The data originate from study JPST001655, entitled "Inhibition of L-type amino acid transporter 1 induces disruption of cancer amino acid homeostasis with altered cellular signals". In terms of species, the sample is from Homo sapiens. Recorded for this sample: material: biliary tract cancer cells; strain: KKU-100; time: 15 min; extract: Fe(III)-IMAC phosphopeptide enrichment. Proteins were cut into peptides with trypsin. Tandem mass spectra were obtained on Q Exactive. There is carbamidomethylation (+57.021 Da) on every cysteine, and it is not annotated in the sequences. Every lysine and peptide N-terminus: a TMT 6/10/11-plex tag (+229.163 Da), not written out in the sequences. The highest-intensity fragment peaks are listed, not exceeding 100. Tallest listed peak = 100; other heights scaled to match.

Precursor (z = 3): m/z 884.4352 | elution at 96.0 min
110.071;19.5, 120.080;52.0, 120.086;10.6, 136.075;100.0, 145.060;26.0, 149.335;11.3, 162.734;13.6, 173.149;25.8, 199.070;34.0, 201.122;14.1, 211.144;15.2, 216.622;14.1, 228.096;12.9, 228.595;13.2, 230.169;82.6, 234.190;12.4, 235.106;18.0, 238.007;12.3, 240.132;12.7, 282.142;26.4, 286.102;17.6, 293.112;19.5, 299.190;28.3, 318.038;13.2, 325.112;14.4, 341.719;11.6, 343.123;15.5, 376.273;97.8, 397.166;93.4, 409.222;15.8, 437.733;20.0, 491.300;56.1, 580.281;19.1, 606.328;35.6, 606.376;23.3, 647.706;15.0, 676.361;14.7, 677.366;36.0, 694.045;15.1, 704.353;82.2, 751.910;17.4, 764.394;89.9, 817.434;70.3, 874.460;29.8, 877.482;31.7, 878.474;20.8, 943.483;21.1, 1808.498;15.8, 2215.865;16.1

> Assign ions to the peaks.
y1 376.27, y2 491.30, y3 606.33, y4 677.37, y5 764.39, y6 877.48, b1 397.17, b4 704.35, b5 817.43, b6 874.46, b4-H3PO4 606.38, b7-H2O 943.48, a4 676.36, GS internal 145.06, LS internal 201.12, PL internal 211.14, AY internal 235.11, YE internal 293.11, immonium F 120.08, immonium Y 136.08, tag ion 230.17

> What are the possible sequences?
S[+79.9663]PPLIGSESAYESFLSADDK (high, 99%)